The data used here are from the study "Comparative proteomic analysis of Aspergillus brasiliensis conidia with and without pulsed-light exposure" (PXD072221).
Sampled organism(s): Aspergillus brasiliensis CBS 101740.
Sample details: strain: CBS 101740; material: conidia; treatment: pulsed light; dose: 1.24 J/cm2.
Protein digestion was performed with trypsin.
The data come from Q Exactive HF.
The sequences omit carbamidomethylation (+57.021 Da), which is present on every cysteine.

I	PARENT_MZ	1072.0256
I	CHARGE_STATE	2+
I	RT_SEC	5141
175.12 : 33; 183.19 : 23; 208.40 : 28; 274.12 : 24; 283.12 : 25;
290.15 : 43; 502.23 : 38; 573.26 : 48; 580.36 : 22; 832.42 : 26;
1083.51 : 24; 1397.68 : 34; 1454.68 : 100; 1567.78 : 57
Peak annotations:
| m/z | ion |
|---|---|
| 175.12 | y1 +R |
| 290.15 | y2 +D |
| 502.23 | y4 +PD |
| 573.26 | y5 +A |
| 1083.51 | y9 |
| 1397.68 | y12 +SIN |
| 1454.68 | y13 +G |
| 1567.78 | y14 +I |
| 274.12 | b3-H2O |
Peptide matches:
1) GSFANVIGSINSYLFAPDDR 0.90
Share of listed intensity explained: 76%; Bonds covered: 8 of 19; Protein match: Mannitol 2-dehydrogenase (ASPBRDRAFT_197155, A0A1L9UFL0); Residues: 100-119; Measured neutral mass: 2142.037 Da